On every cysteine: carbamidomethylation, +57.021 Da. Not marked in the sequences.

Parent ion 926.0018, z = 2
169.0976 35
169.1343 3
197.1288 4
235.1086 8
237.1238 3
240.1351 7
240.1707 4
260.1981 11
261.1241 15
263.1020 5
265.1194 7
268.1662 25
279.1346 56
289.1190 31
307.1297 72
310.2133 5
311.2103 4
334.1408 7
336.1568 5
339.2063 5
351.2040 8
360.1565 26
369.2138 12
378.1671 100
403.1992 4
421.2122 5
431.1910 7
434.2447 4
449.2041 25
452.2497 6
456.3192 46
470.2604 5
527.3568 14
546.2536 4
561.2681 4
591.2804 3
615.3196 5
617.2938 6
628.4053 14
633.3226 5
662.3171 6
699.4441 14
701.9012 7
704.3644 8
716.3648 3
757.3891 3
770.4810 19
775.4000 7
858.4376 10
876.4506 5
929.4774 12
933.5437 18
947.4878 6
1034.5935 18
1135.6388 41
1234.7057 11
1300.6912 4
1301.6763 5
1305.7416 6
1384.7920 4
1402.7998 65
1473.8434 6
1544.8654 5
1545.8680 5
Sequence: [Acetyl]-TYAAPAVTTYAATAPVLK
Probability: 0.80
Identified fragments:
169.0976: internal AP
169.1343: internal PV-CO
197.1288: internal PV
235.1086: internal YA
237.1238: internal TY-CO
240.1351: internal AAP
260.1981: y2
265.1194: internal TY
268.1662: internal PAV
279.1346: a2
289.1190: b2-H2O
307.1297: b2
310.2133: internal PVL
336.1568: internal TYA
339.2063: internal APAV
360.1565: b3-H2O
369.2138: internal PAVT
378.1671: b3
403.1992: internal YAAP
421.2122: a4
431.1910: b4-H2O
449.2041: b4
456.3192: y4
470.2604: internal PAVTT
527.3568: y5
546.2536: b5
617.2938: b6
628.4053: y6
633.3226: internal PAVTTY
699.4441: y7
701.9012: y14 2+
716.3648: b7
770.4810: y8
933.5437: y9
1034.5935: y10
1135.6388: y11
1234.7057: y12
1305.7416: y13
1384.7920: y14-H2O
1402.7998: y14
1473.8434: y15
1544.8654: y16
1545.8680: y16 isotope

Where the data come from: organism=Bombyx mori. Experimental condition: material: whole animal; time: pupa, day 3 post-pupation; stage: pupa. Enzyme used for proteolysis: trypsin. The peptide ions were fragmented by HCD; the mass spectrometer was Orbitrap Exploris 480.